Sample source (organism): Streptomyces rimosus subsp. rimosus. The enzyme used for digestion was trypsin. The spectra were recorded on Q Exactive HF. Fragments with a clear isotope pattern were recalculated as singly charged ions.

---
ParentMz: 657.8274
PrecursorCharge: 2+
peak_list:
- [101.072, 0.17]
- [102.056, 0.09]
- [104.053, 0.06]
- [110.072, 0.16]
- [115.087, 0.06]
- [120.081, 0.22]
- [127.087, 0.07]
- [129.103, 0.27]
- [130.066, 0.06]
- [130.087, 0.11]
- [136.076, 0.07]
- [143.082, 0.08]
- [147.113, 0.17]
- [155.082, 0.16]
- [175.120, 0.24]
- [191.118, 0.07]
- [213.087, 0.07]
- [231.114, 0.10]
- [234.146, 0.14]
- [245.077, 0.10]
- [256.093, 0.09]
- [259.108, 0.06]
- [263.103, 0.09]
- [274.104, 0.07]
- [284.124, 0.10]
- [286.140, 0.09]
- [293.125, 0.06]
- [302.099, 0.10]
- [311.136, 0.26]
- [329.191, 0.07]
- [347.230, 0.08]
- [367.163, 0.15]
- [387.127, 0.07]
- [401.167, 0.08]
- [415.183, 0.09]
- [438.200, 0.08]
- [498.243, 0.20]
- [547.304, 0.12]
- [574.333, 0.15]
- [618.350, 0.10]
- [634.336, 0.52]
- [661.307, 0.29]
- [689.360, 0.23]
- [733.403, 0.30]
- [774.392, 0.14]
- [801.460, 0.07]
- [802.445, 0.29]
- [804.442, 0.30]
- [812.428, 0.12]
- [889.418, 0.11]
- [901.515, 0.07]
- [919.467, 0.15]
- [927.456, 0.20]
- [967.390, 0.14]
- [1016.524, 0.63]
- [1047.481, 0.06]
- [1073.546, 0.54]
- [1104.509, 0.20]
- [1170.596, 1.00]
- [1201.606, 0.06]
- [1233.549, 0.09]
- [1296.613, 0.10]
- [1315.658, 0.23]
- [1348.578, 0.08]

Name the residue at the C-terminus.
The residue is arginine (R).

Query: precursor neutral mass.
Taking the proton mass 1.00728 off the m/z and then multiplying by 2 gives 1313.640 Da.

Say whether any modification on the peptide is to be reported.
No, nothing to report.

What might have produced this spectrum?
  GSPGPDAVSGMIAR (firm)

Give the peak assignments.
{"104.053": "imm M", "175.120": "y1", "284.124": "int PDA", "286.140": "int DAV", "367.163": "int PGPD", "438.200": "int PGPDA", "547.304": "y5", "634.336": "y6", "733.403": "y7", "804.442": "y8", "919.467": "y9", "1016.524": "y10", "1073.546": "y11", "1170.596": "y12"}

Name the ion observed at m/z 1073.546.
The peak at m/z 1073.546 belongs to y11, i.e. the last 11 residues (GPDAVSGMIAR), charge 1+.

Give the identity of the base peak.
mz=1170.596; ion=y12; description=the last 12 residues (PGPDAVSGMIAR), charge 1+

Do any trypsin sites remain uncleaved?
The peptide contains none.

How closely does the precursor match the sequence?
That is an error of +0.4 ppm, since the calculated m/z is 657.8272.